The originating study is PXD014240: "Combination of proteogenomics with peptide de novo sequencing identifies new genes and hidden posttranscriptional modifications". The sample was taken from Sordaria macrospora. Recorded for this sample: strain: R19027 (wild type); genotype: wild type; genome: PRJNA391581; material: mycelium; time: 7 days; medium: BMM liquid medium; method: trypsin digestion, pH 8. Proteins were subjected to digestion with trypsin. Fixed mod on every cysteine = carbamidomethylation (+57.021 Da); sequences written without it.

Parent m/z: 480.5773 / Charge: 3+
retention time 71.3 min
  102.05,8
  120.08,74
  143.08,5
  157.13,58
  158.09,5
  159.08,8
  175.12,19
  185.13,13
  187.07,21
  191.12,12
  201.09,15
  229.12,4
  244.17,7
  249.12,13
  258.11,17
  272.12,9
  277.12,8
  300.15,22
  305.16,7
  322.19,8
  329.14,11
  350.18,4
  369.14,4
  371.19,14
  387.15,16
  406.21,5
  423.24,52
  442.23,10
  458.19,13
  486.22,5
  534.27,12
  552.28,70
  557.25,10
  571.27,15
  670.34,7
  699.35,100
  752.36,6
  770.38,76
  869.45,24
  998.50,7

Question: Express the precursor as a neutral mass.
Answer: In daltons, 1438.710, from (m/z − 1.00728) × 3.

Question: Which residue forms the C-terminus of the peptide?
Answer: R = arginine.

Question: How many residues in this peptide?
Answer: Residue count: 13.

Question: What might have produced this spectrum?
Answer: AIDAAEVAFETFR
Conf.: 0.99
Runners-up: n/a

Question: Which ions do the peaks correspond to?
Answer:
  175.12 y1
  322.19 y2
  423.24 y3
  552.28 y4
  699.35 y5
  350.18 y5++
  770.38 y6
  869.45 y7
  998.50 y8
  185.13 b2
  300.15 b3
  371.19 b4
  442.23 b5
  571.27 b6
  670.34 b7
  158.09 y1-NH3
  305.16 y2-NH3
  406.21 y3-NH3
  534.27 y4-H2O
  752.36 y6-H2O
  157.13 a2
  143.08 internal AA
  159.08 internal DA-CO
  187.07 internal DA
  201.09 internal AE
  229.12 internal ID
  249.12 internal TF
  258.11 internal DAA
  272.12 internal AAE
  277.12 internal FE
  387.15 internal DAAE
  102.05 immonium E
  120.08 immonium F

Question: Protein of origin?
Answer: Succinate-semialdehyde dehydrogenase (SMACR_00212, A0A8S9A7Z7), residues 97 to 109.

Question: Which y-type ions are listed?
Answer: y1, y2, y3, y4, y5, y6, y7 and y8.